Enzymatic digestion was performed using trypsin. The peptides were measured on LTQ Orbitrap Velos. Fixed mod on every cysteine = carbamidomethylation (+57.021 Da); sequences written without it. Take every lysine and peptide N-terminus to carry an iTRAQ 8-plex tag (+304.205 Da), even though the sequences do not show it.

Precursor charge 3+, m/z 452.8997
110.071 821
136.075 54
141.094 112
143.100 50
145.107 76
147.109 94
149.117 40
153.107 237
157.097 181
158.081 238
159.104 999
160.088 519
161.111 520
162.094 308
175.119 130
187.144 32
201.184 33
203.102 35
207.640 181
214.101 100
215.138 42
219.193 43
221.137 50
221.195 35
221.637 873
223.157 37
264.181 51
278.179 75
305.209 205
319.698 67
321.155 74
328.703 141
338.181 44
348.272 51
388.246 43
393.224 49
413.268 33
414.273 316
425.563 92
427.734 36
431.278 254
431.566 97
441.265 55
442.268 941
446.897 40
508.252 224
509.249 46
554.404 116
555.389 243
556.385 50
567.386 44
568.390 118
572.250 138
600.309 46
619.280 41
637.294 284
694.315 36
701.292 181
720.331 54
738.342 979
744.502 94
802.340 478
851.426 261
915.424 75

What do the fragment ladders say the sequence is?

The precursor ion at m/z 452.8997 carries charge 3+, so its neutral mass is 1355.677 Da.

Reading the y ions from the C-terminus, with water plus a proton (19.018) as the start:
y1 175.119: +156.101 = R
y2 338.181: +163.062 = Y
y4 572.250: +234.069 = a gap that may be M(+15.99) + S (this step gives no order)
y5 701.292: +129.042 = E
y6 802.340: +101.048 = T
y7 915.424: +113.084 = L/I
Last y ion to whole peptide (MH+): 441.26 = H with the terminal +304.21

Together the steps give HLTE<gap 234.069>YR, with each open stretch written as its mass. L stands for leucine or isoleucine, which have the same mass.

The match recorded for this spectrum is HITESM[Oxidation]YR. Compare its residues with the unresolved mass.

Gap 234.069 -> SM[Oxidation] (234.067)
Whole peptide: calculated 1355.681 Da, measured 1355.677.

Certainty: very high
Fragment matches: 110.071 is H immonium, 136.075 is Y immonium, 175.119 is y1+, 221.637 is b1++, 278.179 is b2++, 305.209 is intact tag, 319.698 is b3-H2O++, 321.155 is y2-NH3+, 328.703 is b3++, 338.181 is y2+, 393.224 is b4++, 414.273 is a1+, 427.734 is b5-H2O++, 431.566 is p-CH4SO+++, 442.268 is b1+, 446.897 is p-H2O+++, 508.252 is y4-CH4SO+, 572.250 is y4+, 637.294 is y5-CH4SO+, 701.292 is y5+, 738.342 is y6-CH4SO+, 802.340 is y6+, 851.426 is y7-CH4SO+, 915.424 is y7+